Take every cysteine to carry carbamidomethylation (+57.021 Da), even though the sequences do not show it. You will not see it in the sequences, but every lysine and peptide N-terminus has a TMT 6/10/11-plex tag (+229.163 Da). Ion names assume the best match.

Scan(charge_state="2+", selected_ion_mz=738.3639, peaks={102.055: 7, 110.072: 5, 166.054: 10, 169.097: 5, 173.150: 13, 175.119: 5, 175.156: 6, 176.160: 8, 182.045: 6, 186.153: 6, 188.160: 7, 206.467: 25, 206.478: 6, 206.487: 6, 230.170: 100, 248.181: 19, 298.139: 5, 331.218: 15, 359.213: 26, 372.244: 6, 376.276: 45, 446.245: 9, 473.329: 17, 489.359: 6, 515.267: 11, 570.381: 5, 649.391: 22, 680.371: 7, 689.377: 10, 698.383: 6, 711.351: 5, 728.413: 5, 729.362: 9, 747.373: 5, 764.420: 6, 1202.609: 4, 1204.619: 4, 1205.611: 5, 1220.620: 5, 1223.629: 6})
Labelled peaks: 376.276 y1; 489.359 y2; 649.391 y3; 764.420 y4; 359.213 b1; 446.245 b2; 515.267 b3-H3PO4; 331.218 a1; 689.377 prec-H3PO4++; 729.362 prec-H2O++; 102.055 immonium E; 230.170 whole tag
Likeliest peptide: ESS[+79.9663]VDCLK - high, 95%
Chemical formula: C53[13C]8H105N12[15N]2O23PS
Monoisotopic mass: 1474.7144 Da
Mass error: -0.8 ppm
Matched intensity: 56%
Cleavages seen: 6 of 7
Source protein: Unconventional myosin-IXa (MYO9A, B2RTY4)
Protein positions: 1221-1228
Neutral mass: 1474.713 Da
Residues whose order the peaks leave open: S3-V4

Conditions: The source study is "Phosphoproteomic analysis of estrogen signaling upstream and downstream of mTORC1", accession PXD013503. Sample species: Homo sapiens. Sample details: strain: MCF-7; material: cells; mixed conditions: estrogen; estrogen plus rapamycin. Data acquired on Q Exactive.